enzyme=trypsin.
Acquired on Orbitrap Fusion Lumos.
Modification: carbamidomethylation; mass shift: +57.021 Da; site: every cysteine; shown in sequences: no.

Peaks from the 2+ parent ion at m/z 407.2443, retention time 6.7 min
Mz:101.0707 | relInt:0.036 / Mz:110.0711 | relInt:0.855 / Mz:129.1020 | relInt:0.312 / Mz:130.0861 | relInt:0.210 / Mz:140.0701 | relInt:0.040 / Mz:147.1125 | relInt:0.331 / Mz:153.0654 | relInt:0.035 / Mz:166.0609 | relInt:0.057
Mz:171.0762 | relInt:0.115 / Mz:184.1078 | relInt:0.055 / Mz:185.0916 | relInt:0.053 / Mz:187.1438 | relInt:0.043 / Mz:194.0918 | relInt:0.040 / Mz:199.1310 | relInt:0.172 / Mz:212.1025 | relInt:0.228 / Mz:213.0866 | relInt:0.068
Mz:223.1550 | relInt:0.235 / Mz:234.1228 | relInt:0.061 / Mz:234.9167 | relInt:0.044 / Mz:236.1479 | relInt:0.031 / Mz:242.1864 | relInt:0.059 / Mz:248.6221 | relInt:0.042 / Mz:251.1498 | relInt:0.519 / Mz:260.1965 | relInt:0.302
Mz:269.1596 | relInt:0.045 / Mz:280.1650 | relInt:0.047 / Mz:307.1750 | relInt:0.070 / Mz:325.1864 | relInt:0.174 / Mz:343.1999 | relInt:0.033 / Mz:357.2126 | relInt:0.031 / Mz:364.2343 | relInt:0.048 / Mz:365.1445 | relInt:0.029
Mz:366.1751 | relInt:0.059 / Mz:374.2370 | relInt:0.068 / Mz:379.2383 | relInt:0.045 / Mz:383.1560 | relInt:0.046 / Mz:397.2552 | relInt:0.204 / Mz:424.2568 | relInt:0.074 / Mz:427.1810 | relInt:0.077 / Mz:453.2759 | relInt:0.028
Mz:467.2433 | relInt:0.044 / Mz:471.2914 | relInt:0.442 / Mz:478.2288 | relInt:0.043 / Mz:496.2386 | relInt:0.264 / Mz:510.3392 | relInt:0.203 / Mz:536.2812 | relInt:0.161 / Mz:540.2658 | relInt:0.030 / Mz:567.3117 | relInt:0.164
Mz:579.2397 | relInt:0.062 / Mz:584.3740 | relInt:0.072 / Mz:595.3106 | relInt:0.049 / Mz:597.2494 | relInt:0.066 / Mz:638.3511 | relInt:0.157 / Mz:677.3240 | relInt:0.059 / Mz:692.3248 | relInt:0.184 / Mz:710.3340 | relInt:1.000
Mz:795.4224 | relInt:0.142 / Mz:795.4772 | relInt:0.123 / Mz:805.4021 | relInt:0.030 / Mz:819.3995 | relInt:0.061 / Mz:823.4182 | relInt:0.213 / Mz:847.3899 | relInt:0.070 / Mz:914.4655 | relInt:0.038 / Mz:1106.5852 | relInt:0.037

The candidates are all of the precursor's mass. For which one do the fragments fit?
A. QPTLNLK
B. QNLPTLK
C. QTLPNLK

Option: C; peptide: QTLPNLK. The b and y ions that match come to 3 for A, 2 for B and 7 for C.

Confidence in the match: 0.99
Ion assignments: 471.2914 y4, 147.1125 y1, 129.1020 y1-18, 260.1965 y2, 212.1025 b2-18, 130.0861 y1-17, 325.1864 b3-18, 536.2812 b5-18, 584.3740 y5, 213.0866 b2-17, 374.2370 y3, 242.1864 y2-18, 101.0707 a1, 343.1999 b3, 357.2126 y3-17, 236.1479 y4^2